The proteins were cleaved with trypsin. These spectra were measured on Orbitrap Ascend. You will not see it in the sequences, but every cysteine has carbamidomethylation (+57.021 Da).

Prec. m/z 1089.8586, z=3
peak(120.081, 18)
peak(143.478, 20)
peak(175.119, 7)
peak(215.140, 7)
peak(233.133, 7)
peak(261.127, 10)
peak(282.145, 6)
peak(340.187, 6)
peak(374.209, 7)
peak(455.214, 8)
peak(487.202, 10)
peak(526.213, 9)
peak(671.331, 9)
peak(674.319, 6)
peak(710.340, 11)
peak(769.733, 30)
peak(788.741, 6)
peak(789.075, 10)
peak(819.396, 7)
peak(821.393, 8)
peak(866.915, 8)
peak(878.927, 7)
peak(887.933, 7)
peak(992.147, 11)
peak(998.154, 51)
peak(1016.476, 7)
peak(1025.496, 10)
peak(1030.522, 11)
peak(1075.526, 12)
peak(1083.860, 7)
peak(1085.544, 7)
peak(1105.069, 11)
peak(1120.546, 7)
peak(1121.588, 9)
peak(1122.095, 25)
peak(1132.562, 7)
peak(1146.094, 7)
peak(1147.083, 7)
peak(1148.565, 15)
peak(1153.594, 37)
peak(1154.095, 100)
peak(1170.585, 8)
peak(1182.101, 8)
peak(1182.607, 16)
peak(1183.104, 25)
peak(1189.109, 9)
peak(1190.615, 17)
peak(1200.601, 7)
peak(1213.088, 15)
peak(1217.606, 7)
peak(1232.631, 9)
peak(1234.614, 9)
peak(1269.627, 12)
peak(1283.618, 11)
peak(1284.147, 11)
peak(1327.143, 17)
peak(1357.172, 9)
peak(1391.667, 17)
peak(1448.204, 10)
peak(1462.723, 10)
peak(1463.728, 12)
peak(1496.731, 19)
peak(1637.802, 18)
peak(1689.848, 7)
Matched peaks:
  175.119 y1 +R
  1120.546 y11
  1283.618 y12 +Y
  1637.802 y16
  819.396 y16 2+
  887.933 y17 2+ +H
  1025.496 y19 2+ +QF
  1148.565 y21 2+ +FV
  1213.088 y22 2+ +E
  1269.627 y23 2+ +L
  1327.143 y24 2+ +D
  1391.667 y25 2+ +E
  1448.204 y26 2+ +L
  1496.731 y27 2+ +P
  998.154 y27 3+
  878.927 y17-H2O 2+
  1200.601 b11-H2O
  1083.860 p-H2O 3+
  340.187 internal PLE
  455.214 internal PLED
  487.202 internal EDLE
  120.081 F immonium
Top hit: AGFPLEDLEFVQFHPSGIYGSGCLITEGAR [90%]
Modified residues: only the fixed ones | Theoretical neutral mass: 3266.5706 Da | Precursor error: -5.1 ppm | Bonds covered: 13 of 29 | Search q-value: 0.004 | Measured neutral mass: 3266.554 Da | Stretches of unproven order: A1-F3, F10-V11, Q12-F13, P15-I18, G20-A29